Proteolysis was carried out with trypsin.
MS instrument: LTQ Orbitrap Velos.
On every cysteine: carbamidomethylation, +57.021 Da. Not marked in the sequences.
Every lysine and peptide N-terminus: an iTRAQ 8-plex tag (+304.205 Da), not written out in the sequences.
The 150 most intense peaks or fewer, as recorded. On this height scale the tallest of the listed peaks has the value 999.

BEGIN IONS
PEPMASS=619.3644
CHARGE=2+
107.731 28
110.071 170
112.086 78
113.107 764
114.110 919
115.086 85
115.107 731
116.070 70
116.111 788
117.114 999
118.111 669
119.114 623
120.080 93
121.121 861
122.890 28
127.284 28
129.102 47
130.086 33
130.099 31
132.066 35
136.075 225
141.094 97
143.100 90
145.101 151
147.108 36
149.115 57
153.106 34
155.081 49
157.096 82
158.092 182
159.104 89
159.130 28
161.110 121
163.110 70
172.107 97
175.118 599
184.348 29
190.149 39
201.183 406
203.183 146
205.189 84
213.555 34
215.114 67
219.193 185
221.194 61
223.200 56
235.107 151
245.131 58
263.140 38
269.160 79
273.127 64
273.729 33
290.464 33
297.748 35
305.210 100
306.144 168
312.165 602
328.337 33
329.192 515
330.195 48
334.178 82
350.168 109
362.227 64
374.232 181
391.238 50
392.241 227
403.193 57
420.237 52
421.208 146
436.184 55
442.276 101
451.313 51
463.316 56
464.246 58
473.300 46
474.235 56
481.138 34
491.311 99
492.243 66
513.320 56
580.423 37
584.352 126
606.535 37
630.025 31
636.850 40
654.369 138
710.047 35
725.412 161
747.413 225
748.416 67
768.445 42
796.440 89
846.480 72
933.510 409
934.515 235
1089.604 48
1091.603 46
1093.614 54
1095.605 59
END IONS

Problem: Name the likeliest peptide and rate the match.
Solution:
  SVYAAIPGR, very strong

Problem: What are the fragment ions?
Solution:
175.118,y1
329.192,y3
442.276,y4
584.352,y6
747.413,y7
846.480,y8
392.241,b1
491.311,b2
654.369,b3
725.412,b4
796.440,b5
158.092,y1-NH3
215.114,y2-NH3
312.165,y3-NH3
473.300,b2-H2O
463.316,a2
155.081,PG internal
235.107,YA internal
263.140,VY internal
306.144,YAA internal
112.086,imm(R-NH3)
136.075,imm(Y)
305.210,whole tag
113.107,tag reporter
114.110,tag reporter
115.107,tag reporter
116.111,tag reporter
117.114,tag reporter
118.111,tag reporter
119.114,tag reporter
121.121,tag reporter
330.195,y3+i
748.416,y7+i

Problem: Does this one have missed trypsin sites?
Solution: No site was missed.

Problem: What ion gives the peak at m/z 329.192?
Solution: Ion y3 is the peak at m/z 329.192: the last 3 residues (PGR), charge 1+.